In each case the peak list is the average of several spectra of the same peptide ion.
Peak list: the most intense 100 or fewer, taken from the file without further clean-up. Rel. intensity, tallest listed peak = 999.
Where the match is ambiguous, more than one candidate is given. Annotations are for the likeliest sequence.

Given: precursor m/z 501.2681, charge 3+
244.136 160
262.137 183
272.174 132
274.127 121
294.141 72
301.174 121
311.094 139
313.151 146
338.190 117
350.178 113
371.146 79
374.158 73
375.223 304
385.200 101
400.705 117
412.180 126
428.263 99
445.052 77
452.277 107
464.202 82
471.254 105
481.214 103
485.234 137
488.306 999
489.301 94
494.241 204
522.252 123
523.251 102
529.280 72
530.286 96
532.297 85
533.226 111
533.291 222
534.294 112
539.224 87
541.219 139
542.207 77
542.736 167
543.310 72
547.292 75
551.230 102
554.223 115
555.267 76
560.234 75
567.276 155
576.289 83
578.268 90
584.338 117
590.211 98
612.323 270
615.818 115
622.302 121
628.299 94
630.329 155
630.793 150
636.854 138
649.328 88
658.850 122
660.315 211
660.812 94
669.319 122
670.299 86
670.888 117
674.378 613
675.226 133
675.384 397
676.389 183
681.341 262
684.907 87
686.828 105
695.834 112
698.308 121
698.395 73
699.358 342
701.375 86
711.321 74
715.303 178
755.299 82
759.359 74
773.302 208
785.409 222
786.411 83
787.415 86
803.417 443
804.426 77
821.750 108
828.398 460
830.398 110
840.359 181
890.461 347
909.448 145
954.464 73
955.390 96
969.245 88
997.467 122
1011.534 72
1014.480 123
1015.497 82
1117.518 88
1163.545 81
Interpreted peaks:
- y4, 488.31
- y5, 674.38
- b8, 828.40
- y6, 803.42
- y5 13C, 675.38
- y7, 890.46
- b7, 699.36
- y3, 375.22
- b6, 612.32
- b7-H2O, 681.34
- y6-H2O, 785.41
- y8-H2O++, 494.24
- y2, 262.14
- y5 13C2, 676.39
- y11++, 630.79
- b9, 1014.48
- b12-H2O++, 669.32
- b9-NH3, 997.47
- y11-NH3++, 622.30
- a6, 584.34
- b7++, 350.18
- y4 13C, 489.30
- y6-H2O 13C, 786.41
- b9 13C, 1015.50
- y10, 1163.55
- internal-PSAD, 371.15
- y6 13C, 804.43
- b10-H2O++, 555.27
Best match: KLPSADSEWLLDK [confident]
Molecular formula: C68H108N16O22 | Share of listed intensity explained: 45% | Bond coverage: 8 of 12 | Residues whose order the peaks leave open: K1-L2, S4-D6, D12-K13

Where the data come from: This sample is of Zea mays origin. Fragmentation mode: CID.